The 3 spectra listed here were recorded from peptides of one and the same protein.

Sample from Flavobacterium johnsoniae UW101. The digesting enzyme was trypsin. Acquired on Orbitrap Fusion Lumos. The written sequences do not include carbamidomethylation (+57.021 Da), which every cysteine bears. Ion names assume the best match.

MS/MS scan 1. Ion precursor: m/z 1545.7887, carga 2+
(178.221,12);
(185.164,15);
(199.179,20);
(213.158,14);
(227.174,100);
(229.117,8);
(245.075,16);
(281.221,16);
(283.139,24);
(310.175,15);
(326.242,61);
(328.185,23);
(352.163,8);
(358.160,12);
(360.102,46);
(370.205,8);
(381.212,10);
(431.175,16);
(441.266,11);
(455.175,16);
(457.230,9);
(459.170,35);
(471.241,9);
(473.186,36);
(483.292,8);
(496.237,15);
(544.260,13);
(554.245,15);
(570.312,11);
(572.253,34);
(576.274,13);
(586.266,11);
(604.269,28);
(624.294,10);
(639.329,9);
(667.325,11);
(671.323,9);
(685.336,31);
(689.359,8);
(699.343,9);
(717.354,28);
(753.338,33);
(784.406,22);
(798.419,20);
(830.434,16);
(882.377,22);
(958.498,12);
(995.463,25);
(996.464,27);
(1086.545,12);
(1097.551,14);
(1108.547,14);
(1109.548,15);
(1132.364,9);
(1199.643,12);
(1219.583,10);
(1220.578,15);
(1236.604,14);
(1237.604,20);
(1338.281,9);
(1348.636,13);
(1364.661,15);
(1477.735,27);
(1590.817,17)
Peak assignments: 310.175 [y2 +YK], 381.212 [y3 +A], 496.237 [y4 +D], 624.294 [y5 +Q], 753.338 [y6 +E], 882.377 [y7 +E], 995.463 [y8 +L], 1108.547 [y9 +I], 1236.604 [y10 +Q], 1364.661 [y11 +Q], 1477.735 [y12 +L], 1590.817 [y13 +I], 1097.551 [y20++], 227.174 [b2 +LL], 326.242 [b3 +V], 798.419 [b7], 1219.583 [y10-NH3], 199.179 [a2], 283.139 [internal PGGA], 328.185 [internal VID], 358.160 [internal IDE], 360.102 [internal DED], 370.205 [internal LQQ], 441.266 [internal LVID], 457.230 [internal VIDE], 459.170 [internal DEDV], 473.186 [internal IDED], 483.292 [internal ILQQ], 996.464 [y8 isotope], 1109.548 [y9 isotope], 1220.578 [y10-NH3 isotope], 1237.604 [y10 isotope]
Assignment: LLVIDEDVPGGASAYILQQILEEQDAYK
Match confidence: very strong, 99%
Other contenders: nothing close

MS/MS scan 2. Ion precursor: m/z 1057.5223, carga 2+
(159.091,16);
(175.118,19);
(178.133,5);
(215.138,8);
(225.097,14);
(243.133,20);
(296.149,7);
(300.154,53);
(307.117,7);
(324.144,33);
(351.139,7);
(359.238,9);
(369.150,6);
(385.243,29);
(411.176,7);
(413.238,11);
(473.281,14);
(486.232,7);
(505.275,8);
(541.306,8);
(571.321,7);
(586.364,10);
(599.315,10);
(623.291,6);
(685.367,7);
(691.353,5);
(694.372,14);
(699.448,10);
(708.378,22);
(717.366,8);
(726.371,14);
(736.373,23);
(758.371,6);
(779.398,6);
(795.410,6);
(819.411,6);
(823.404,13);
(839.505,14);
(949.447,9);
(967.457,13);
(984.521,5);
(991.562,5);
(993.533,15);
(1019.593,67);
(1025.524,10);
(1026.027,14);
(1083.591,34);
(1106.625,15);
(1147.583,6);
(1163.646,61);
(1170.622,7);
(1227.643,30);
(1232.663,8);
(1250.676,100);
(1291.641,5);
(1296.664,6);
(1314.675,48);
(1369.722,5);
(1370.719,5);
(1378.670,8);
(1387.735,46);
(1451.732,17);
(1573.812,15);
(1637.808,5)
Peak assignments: 175.118 [y1 +R], 359.238 [y3 +AI], 473.281 [y4 +N], 586.364 [y5 +I], 699.448 [y6 +I], 1147.583 [y10], 1291.641 [y12 +GS], 1378.670 [y13 +S], 758.371 [y14++ +H], 243.133 [b2 +LE], 300.154 [b3 +G], 413.238 [b4 +I], 599.315 [b5 +W], 736.373 [b6 +H], 823.404 [b7 +S], 967.457 [b9 +GS], 839.505 [y8-CH4SO], 1083.591 [y10-CH4SO], 1170.622 [y11-CH4SO], 1227.643 [y12-CH4SO], 1314.675 [y13-CH4SO], 1451.732 [y14-CH4SO], 726.371 [y14-CH4SO++], 1637.808 [y15-CH4SO], 949.447 [b9-H2O], 215.138 [a2], 385.243 [a4], 571.321 [a5], 708.378 [a6], 795.410 [a7], 1025.524 [precursor-CH4SO++], 369.150 [internal HSGS], 411.176 [internal WHS], 486.232 [internal EGIW], 159.091 [W immonium], 1026.027 [precursor-CH4SO++ isotope]
Assignment: LEGIWHSGSPM[+15.9949]GM[+15.9949]IINAIR
Match confidence: very strong, 99%
Other contenders: nothing close

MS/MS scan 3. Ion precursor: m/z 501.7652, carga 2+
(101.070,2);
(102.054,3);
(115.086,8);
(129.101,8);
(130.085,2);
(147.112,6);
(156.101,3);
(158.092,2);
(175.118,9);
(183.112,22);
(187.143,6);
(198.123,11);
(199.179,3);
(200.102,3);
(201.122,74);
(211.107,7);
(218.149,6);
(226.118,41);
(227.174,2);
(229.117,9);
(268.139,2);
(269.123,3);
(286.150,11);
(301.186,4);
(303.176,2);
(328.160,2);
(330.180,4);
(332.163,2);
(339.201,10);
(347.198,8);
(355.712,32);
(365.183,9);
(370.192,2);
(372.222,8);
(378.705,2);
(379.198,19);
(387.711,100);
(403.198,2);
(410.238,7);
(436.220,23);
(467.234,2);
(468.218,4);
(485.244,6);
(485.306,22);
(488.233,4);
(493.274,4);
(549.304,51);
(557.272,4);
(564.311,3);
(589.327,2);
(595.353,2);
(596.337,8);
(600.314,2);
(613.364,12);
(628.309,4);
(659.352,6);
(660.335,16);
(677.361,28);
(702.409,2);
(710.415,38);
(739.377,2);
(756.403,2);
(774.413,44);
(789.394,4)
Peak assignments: 147.112 [y1 +K], 218.149 [y2 +A], 365.183 [y3 +M[+15.9949]], 436.220 [y4 +A], 549.304 [y5 +L], 677.361 [y6 +Q], 774.413 [y7 +P], 387.711 [y7++], 229.117 [b2 +EV], 129.101 [y1-H2O], 130.085 [y1-NH3], 301.186 [y3-CH4SO], 372.222 [y4-CH4SO], 485.306 [y5-CH4SO], 613.364 [y6-CH4SO], 660.335 [y6-NH3], 710.415 [y7-CH4SO], 355.712 [y7-CH4SO++], 379.198 [y7-NH3++], 211.107 [b2-H2O], 102.054 [a1], 201.122 [a2], 198.123 [internal PQ-CO], 226.118 [internal PQ], 332.163 [internal LAM[+15.9949]], 339.201 [internal PQL], 403.198 [internal LAM[+15.9949]A], 410.238 [internal PQLA], 557.272 [internal PQLAM[+15.9949]], 628.309 [internal PQLAM[+15.9949]A], 101.070 [Q immonium]
Assignment: EVPQLAM[+15.9949]AK
Match confidence: very strong, 99%
Other contenders: nothing close

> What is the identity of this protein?
3-methyl-2-oxobutanoate dehydrogenase (2-methylpropanoyl-transferring) (Fjoh_4512, A5FBA2).

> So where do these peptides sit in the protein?
EVPQLAMAK (55-63), LEGIWHSGSPMGMIINAIR (587-605), LLVIDEDVPGGASAYILQQILEEQDAYK (723-750).

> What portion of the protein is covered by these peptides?
Together they cover 56 out of 804 residues (7%).